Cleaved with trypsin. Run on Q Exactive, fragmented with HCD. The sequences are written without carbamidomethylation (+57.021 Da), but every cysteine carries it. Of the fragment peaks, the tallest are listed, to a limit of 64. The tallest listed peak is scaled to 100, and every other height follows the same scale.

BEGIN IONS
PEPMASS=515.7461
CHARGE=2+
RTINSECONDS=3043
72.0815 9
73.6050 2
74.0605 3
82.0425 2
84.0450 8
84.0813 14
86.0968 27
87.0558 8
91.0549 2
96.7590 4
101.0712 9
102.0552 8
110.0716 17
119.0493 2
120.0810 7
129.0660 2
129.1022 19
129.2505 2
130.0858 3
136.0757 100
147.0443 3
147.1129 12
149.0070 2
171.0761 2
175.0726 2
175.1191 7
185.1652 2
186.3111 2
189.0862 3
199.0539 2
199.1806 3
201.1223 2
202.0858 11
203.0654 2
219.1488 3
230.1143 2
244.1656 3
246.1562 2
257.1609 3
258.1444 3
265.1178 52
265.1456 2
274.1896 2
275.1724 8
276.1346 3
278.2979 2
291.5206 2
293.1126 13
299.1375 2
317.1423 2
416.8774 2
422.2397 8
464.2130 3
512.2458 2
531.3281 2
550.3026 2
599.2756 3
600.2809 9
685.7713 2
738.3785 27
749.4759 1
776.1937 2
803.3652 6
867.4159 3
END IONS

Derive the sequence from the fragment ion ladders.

Neutral mass 1029.478 Da (precursor m/z 515.7461, 2+).

The y-ion series, read from the C-terminus, with a start of 19.018 (water plus a proton):
y1 147.1129: +128.0951 = K
y2 275.1724: +128.0595 = Q
y3 422.2397: +147.0673 = F
y4 550.3026: +128.0629 = Q
y6 738.3785: +188.0759 = a gap that could be G + M, or S + T
y7 867.4159: +129.0374 = E
The gap from the last y ion to the whole peptide (MH+) is 163.07, which corresponds to Y

That gives YE{188.0759}QFQK; these steps do not settle the rest.

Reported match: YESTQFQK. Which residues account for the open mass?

ST weighs 188.080, for the gap of 188.0759.
The peptide's calculated mass is 1029.477 Da.

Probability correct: 99%
Labelled peaks: 74.0605 (imm T), 84.0450 (imm E-H2O), 84.0813 (imm K-NH3), 101.0712 (imm Q), 102.0552 (imm E), 120.0810 (imm F), 129.1022 (y1-H2O), 130.0858 (y1-NH3), 136.0757 (imm Y), 147.1129 (y1), 171.0761 (internal ST-H2O), 189.0862 (internal ST), 230.1143 (internal TQ), 257.1609 (y2-H2O), 258.1444 (y2-NH3), 265.1178 (a2), 275.1724 (y2), 276.1346 (internal QF), 293.1126 (b2), 422.2397 (y3), 464.2130 (internal STQF), 550.3026 (y4), 738.3785 (y6), 867.4159 (y7)